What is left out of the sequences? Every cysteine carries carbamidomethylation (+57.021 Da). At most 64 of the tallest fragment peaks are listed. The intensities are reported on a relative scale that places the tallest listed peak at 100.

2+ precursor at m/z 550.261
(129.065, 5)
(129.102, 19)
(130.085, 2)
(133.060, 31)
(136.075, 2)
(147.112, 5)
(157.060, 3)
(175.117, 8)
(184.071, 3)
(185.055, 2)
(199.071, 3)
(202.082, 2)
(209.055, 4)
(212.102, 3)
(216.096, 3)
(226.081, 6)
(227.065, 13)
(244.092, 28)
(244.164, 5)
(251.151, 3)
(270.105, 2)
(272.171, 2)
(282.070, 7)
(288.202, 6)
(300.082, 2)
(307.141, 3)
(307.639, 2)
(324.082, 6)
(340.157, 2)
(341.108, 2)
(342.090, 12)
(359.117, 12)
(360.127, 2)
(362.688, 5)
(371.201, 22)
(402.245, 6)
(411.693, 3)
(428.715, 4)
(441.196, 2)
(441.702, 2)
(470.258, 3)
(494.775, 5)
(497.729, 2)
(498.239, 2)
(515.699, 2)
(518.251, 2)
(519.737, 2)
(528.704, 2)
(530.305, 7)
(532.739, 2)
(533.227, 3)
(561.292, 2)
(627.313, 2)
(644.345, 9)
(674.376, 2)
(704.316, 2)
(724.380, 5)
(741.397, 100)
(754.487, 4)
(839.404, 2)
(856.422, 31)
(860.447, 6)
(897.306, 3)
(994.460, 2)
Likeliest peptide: DQDPNQNLR, 99%
Calculated monoisotopic mass: 1098.5054 Da
Bonds covered: 7 of 8
Protein: glutamate synthase (NADH) (CELE_W07E11.1, K8F7V7)
Location: 965-973
Organism: Caenorhabditis elegans
Residues the ladder does not order: D1-Q2
Peak labels:
- y1+, 175.117
- PN internal, 212.102
- a2+, 216.096
- b2-H2O+, 226.081
- b2-NH3+, 227.065
- b2+, 244.092
- y2+, 288.202
- PNQ internal, 340.157
- b3-H2O+, 341.108
- b3-NH3+, 342.090
- b3+, 359.117
- y6-NH3++, 362.688
- y6++, 371.201
- y3+, 402.245
- y7++, 428.715
- y4+, 530.305
- y5-NH3+, 627.313
- y5+, 644.345
- y6+, 741.397
- y7-NH3+, 839.404
- y7+, 856.422

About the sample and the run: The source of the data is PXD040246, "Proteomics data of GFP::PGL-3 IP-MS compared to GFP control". The sample is from Caenorhabditis elegans. Recorded for this sample: material: embryos; treatment: heat stress (26 °C); extract: GFP-Trap immunoprecipitation. Digestion: trypsin. The peptide ions were fragmented by HCD; the mass spectrometer was Orbitrap Exploris 480.